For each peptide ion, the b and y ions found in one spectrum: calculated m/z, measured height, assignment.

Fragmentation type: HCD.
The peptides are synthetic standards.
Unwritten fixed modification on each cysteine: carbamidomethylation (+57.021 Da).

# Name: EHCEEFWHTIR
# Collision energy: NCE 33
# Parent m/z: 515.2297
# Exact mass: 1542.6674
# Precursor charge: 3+
idx,m/z,Int. (%),Annotation
1,175.119,27,y1
2,263.658,44,y4(2+)
3,267.109,39,b2
4,288.203,15,y2
5,356.698,12,y5(2+)
6,389.251,83,y3
7,427.139,8,b3
8,430.232,8,y6(2+)
9,494.754,5,y7(2+)
10,526.310,100,y4
11,556.182,8,b4
12,559.275,6,y8(2+)
13,639.290,29,y9(2+)
14,685.225,10,b5
15,707.820,1,y10(2+)
16,712.389,30,y5
17,832.293,9,b6
18,859.457,14,y6
19,988.500,11,y7
20,1018.372,1,b7
21,1117.542,2,y8

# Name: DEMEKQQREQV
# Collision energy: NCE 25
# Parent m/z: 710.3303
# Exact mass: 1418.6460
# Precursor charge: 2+
idx,m/z,Int. (%),Annotation
1,245.077,29,b2
2,246.145,11,y2
3,375.187,4,y3
4,376.117,18,b3
5,458.254,26,y7(2+)
6,505.160,30,b4
7,522.775,23,y8(2+)
8,531.289,21,y4
9,587.761,18,b9(2+)
10,588.296,79,y9(2+)
11,633.255,8,b5
12,651.791,96,b10(2+)
13,652.817,100,y10(2+)
14,659.347,35,y5
15,761.313,18,b6
16,787.406,56,y6
17,889.372,11,b7
18,915.501,24,y7
19,1044.543,9,y8
20,1174.516,5,b9
21,1175.584,5,y9

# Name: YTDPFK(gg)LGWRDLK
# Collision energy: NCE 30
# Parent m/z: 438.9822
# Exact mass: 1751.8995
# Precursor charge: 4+
idx,m/z,Int. (%),Annotation
1,147.113,40,y1
2,260.197,100,y2
3,265.118,16,b2
4,359.206,4,y5(2+)
5,375.224,2,y3
6,380.145,23,b3
7,387.716,25,y6(2+)
8,444.259,42,y7(2+)
9,458.594,64,y10(3+)
10,477.198,7,b4
11,496.937,3,y11(3+)
12,531.325,5,y4
13,565.327,33,y8(2+)
14,624.266,4,b5
15,638.862,35,y9(2+)
16,687.388,74,y10(2+)
17,717.404,7,y5
18,744.902,5,y11(2+)
19,774.426,33,y6
20,866.404,3,b6
21,887.510,19,y7
22,1129.648,3,y8
23,1276.716,2,y9

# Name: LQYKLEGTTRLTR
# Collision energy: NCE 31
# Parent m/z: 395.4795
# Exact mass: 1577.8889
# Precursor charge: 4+
idx,m/z,Int. (%),Annotation
1,175.119,22,y1
2,242.150,6,b2
3,276.167,2,y2
4,323.703,1,y5(2+)
5,389.251,5,y3
6,392.235,13,y10(3+)
7,402.738,34,y7(2+)
8,446.589,9,y11(3+)
9,467.259,48,y8(2+)
10,468.933,2,b12(3+)
11,489.276,3,y12(3+)
12,523.801,100,y9(2+)
13,587.849,38,y10(2+)
14,669.380,6,y11(2+)

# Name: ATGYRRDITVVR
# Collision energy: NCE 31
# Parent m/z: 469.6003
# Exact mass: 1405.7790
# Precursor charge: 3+
idx,m/z,Int. (%),Annotation
1,173.092,12,b2
2,175.119,38,y1
3,274.187,4,y2
4,353.193,9,b6(2+)
5,373.256,7,y3
6,410.707,100,b7(2+)
7,429.761,5,y7(2+)
8,467.249,5,b8(2+)
9,474.303,21,y4
10,517.773,11,b9(2+)
11,567.307,28,b10(2+)
12,587.388,45,y5
13,616.841,32,b11(2+)
14,617.854,13,y10(2+)
15,668.378,4,y11(2+)
16,702.414,5,y6

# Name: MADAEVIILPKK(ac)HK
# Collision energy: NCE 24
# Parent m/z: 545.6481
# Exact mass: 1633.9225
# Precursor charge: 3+
idx,m/z,Int. (%),Annotation
1,147.113,1,y1
2,203.085,16,b2
3,318.112,5,b3
4,340.216,2,y5(2+)
5,389.149,1,b4
6,396.758,2,y6(2+)
7,509.842,3,y8(2+)
8,559.376,7,y9(2+)
9,617.260,1,b6
10,623.898,11,y10(2+)
11,659.416,15,y11(2+)
12,679.425,12,y5
13,716.930,100,y12(2+)
14,730.344,2,b7
15,752.448,88,y13(2+)
16,792.509,5,y6
17,843.428,1,b8
18,905.593,5,y7
19,1018.677,3,y8